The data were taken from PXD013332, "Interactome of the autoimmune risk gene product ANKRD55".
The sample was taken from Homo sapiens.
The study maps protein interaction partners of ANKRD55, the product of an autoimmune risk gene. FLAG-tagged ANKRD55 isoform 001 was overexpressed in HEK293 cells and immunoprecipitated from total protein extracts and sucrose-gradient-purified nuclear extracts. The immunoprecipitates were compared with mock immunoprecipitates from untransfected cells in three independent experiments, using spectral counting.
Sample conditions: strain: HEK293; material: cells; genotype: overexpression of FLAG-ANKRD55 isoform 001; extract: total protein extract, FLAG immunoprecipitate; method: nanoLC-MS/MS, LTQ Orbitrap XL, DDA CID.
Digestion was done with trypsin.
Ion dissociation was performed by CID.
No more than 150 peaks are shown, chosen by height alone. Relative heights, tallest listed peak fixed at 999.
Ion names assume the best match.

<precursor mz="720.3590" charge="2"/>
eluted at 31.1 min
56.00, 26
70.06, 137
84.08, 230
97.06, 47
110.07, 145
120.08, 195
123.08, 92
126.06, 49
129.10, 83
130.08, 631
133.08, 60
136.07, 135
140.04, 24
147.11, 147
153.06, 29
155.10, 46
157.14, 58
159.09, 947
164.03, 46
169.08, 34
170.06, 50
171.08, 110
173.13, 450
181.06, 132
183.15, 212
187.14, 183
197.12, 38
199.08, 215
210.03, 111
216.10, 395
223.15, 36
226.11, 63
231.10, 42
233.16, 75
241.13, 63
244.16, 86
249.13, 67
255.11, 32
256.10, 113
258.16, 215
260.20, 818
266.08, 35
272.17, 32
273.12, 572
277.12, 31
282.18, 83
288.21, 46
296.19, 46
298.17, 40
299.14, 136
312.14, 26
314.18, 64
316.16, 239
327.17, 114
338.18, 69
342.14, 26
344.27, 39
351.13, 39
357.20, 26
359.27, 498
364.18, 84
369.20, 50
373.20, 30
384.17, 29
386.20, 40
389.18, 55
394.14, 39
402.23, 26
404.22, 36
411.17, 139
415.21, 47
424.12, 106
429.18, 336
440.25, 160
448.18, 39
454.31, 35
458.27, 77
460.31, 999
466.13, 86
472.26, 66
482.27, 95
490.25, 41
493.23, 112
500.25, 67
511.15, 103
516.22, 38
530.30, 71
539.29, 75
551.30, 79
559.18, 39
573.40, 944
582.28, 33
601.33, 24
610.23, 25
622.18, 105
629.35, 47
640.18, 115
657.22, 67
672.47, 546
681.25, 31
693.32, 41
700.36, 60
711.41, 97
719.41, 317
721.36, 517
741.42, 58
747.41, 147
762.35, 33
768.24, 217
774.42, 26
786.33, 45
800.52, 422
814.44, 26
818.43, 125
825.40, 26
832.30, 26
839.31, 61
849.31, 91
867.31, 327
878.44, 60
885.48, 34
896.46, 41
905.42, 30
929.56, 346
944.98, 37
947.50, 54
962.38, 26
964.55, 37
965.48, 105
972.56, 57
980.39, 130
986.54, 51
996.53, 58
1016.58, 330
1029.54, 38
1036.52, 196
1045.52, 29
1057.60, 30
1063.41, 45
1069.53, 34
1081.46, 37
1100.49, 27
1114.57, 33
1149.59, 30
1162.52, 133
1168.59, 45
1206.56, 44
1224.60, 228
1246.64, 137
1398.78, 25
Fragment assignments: 147.11 [y(1)], 260.20 [y(2)], 359.27 [y(3)], 460.31 [y(4)], 573.40 [y(5)], 672.47 [y(6)], 800.52 [y(7)], 929.56 [y(8)], 1016.58 [y(9)], 1224.60 [y(11)], 216.10 [b(2)], 273.12 [b(3)], 424.12 [b(4)], 511.15 [b(5)], 640.18 [b(6)], 768.24 [b(7)], 867.31 [b(8)], 980.39 [b(9)], 1081.46 [b(10)], 129.10 [y(1)-H2O], 1149.59 [y(10)-H2O], 256.10 [b(3)-NH3], 622.18 [b(6)-H2O], 849.31 [b(8)-H2O], 962.38 [b(9)-H2O], 1162.52 [b(11)-H2O]
Plausible peptides:
1. SQGC[Trioxidation]SEQVLTVLK, strong, 90%
Mods: trioxidation on C4; Theoretical neutral mass: 1438.6974 Da; Mass error: +4.2 ppm; Share of listed intensity explained: 41%; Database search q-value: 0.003; Organism: Homo sapiens; Measured neutral mass: 1438.703 Da; Stretches of unproven order: S1-Q2